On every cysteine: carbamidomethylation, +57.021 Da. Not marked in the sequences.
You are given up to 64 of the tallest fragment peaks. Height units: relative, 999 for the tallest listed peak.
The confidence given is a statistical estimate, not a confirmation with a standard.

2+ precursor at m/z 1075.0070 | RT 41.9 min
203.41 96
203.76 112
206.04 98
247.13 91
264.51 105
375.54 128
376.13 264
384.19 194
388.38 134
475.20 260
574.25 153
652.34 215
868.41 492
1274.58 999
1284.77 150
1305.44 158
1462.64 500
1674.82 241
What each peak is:
- 652.34: y6
- 868.41: y8 +SE
- 1274.58: y12
- 1462.64: y14 +ST
- 1674.82: y16 +VL
- 376.13: b4
- 475.20: b5 +V
Proposed peptide: SGACVVLSTPGHN[Deamidated]SESYLGGR, good
Modifications: deamidation on N13
Intensity explained: 68%
Backbone bonds with an ion: 6 of 20
Neutral mass: 2147.999 Da
Residues the ladder does not order: S1-C4, V6-L7, S8-T9, P10-N13, S14-E15, S16-R21

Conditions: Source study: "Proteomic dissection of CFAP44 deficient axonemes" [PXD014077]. organism=Leishmania mexicana MHOM/GT/2001/U1103. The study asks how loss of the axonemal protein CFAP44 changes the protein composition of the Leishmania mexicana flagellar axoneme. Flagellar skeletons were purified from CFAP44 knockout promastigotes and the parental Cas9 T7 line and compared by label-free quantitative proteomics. Sample details: strain: MHOM/GT/2001/U1103 Cas9 T7; material: flagellar skeletons (axonemes) of promastigotes; genotype: parental (Cas9 T7); extract: detergent- and salt-insoluble flagellar skeleton fraction. The protease here was trypsin. Measured on Q Exactive (HCD).